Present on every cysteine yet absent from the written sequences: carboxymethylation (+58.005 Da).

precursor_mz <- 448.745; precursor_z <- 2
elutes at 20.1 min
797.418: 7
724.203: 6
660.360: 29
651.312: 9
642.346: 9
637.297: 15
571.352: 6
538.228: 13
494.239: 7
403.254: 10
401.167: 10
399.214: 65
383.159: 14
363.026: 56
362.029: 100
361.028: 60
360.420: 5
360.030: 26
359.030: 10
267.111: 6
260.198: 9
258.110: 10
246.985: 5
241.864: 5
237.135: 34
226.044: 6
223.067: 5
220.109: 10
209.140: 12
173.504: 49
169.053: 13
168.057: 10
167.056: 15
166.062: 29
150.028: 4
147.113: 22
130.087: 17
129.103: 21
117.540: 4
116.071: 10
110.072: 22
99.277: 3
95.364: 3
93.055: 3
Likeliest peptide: VHEQE[Methyl]LK (prob. 85%); something unlisted (prob. 15%)
PTMs: methylation on E5; Calculated mass: 895.4763 Da; Share of listed intensity explained: 40%; Bonds covered: 5 of 6; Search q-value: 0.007; Order taken from the database: E3-Q4
Ion assignments: {"110.072": "imm H", "129.103": "y1-H2O", "130.087": "y1-NH3", "147.113": "y1", "209.140": "a2", "237.135": "b2", "260.198": "y2", "383.159": "EQE[Methyl]-H2O internal", "399.214": "y6++", "401.167": "EQE[Methyl] internal", "403.254": "y3", "494.239": "b4", "538.228": "HEQE[Methyl] internal", "637.297": "b5", "642.346": "y5-H2O", "660.360": "y5", "797.418": "y6"}

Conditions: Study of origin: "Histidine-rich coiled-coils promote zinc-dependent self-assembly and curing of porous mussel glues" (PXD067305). Sample: Mytilus edulis. The proteins had been digested by trypsin. Data were collected on Orbitrap Fusion.